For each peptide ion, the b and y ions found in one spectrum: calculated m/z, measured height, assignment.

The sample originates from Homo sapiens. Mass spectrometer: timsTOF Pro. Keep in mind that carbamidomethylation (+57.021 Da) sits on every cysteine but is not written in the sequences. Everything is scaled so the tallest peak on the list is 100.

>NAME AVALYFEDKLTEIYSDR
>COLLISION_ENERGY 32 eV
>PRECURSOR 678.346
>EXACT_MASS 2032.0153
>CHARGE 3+
Peak,MZ,INTENSITY,Annotation
1,242.150,37,b3
2,327.166,18,y5++
3,355.234,13,b4
4,377.178,19,y3
5,442.211,25,y7++
6,518.297,13,b5
7,540.241,54,y4
8,562.801,29,y9++
9,575.811,9,b10++
10,620.314,29,y10++
11,626.335,28,b11++
12,653.325,67,y5
13,665.366,10,b6
14,684.836,15,y11++
15,690.856,10,b12++
16,758.370,93,y12++
17,782.368,22,y6
18,794.408,13,b7
19,839.902,100,y13++
20,872.446,5,b15++
21,883.416,37,y7
22,896.444,71,y14++
23,909.435,22,b8
24,931.962,46,y15++
25,981.496,14,y16++
26,996.500,19,y8
27,1037.530,17,b9
28,1124.595,5,y9
29,1150.614,9,b10
30,1239.622,8,y10
31,1368.664,8,y11
32,1380.705,9,b12
33,1515.733,11,y12

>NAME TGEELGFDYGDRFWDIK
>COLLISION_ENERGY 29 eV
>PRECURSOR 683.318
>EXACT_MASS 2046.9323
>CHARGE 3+
Peak,MZ,INTENSITY,Annotation
1,260.197,87,y2
2,288.119,37,b3
3,375.224,13,y3
4,417.162,78,b4
5,432.740,20,y6++
6,490.253,22,y7++
7,518.764,17,y8++
8,530.246,30,b5
9,600.296,24,y9++
10,657.809,33,y10++
11,708.372,22,y5
12,731.344,35,y11++
13,734.336,8,b7
14,759.854,100,y12++
15,816.396,28,y13++
16,849.362,28,b8
17,864.473,10,y6
18,880.918,56,y14++
19,894.879,38,b15++
20,945.439,36,y15++
21,951.421,26,b16++
22,973.950,39,y16++
23,1036.521,10,y8
24,1199.584,8,y9
25,1518.701,11,y12

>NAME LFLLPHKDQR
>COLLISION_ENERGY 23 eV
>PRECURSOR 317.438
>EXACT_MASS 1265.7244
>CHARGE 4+
Peak,MZ,INTENSITY,Annotation
1,303.178,100,y2
2,342.183,60,y5++
3,390.709,40,y6++
4,487.328,3,b4
5,546.299,34,y4
6,683.358,21,y5
7,780.411,27,y6

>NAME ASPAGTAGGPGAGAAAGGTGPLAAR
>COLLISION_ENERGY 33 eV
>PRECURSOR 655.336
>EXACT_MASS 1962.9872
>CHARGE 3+
Peak,MZ,INTENSITY,Annotation
1,246.156,75,y2
2,264.169,71,y5++
3,317.193,57,y3
4,430.277,63,y4
5,485.235,78,b6
6,527.330,74,y5
7,556.273,24,b7
8,584.352,100,y6
9,613.294,37,b8
10,647.847,66,y16++
11,670.315,6,b9
12,685.399,66,y7
13,704.868,43,y18++
14,742.421,27,y8
15,799.442,72,y9
16,819.421,53,y21++
17,824.390,28,b11
18,870.479,32,y10
19,895.427,45,b12
20,941.516,39,y11
21,1012.553,43,y12
22,1023.485,58,b14
23,1069.575,7,y13
24,1094.522,34,b15
25,1197.633,68,y15

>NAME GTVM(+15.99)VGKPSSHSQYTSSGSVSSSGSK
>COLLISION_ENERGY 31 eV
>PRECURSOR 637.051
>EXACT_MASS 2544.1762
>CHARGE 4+
Peak,MZ,INTENSITY,Annotation
1,378.198,40,y4
2,405.180,45,b4
3,465.230,50,y5
4,504.249,33,b5
5,552.262,100,y6
6,561.270,32,b6
7,592.790,46,b12++
8,651.331,39,y7
9,656.819,25,b13++
10,738.351,15,b14++
11,738.363,10,y8
12,795.384,26,y9
13,882.416,19,y10
14,928.917,25,y19++
15,969.448,23,y11
16,1097.541,17,b11

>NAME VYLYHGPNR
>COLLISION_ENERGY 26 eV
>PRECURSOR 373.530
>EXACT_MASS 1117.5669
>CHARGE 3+
Peak,MZ,INTENSITY,Annotation
1,290.651,31,y5++
2,372.183,15,y6++
3,386.215,17,y3
4,443.236,100,y4
5,510.257,12,y8++
6,580.295,58,y5
7,743.358,12,y6
8,856.442,14,y7

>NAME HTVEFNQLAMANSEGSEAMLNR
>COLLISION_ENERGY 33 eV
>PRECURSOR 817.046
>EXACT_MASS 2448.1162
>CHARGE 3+
Peak,MZ,INTENSITY,Annotation
1,289.162,26,y2
2,364.672,46,b6++
3,402.246,52,y3
4,428.701,34,b7++
5,467.225,20,b4
6,485.243,4,b8++
7,520.762,100,b9++
8,533.286,45,y4
9,547.251,47,y10++
10,586.282,4,b10++
11,604.272,48,y11++
12,604.324,38,y5
13,614.293,24,b5
14,621.800,72,b11++
15,639.791,4,y12++
16,722.338,15,b13++
17,728.336,32,b6
18,733.366,39,y6
19,820.398,21,y7
20,856.395,45,b7
21,858.886,4,b16++
22,861.401,18,y16++
23,877.420,41,y8
24,958.926,22,b18++
25,969.479,16,b8
26,1006.462,29,y9
27,1040.516,29,b9
28,1056.478,12,y19++
29,1080.988,35,b20++
30,1093.494,26,y10
31,1156.536,17,y21++
32,1171.556,13,b10
33,1207.537,15,y11
34,1242.594,25,b11
35,1480.652,18,y14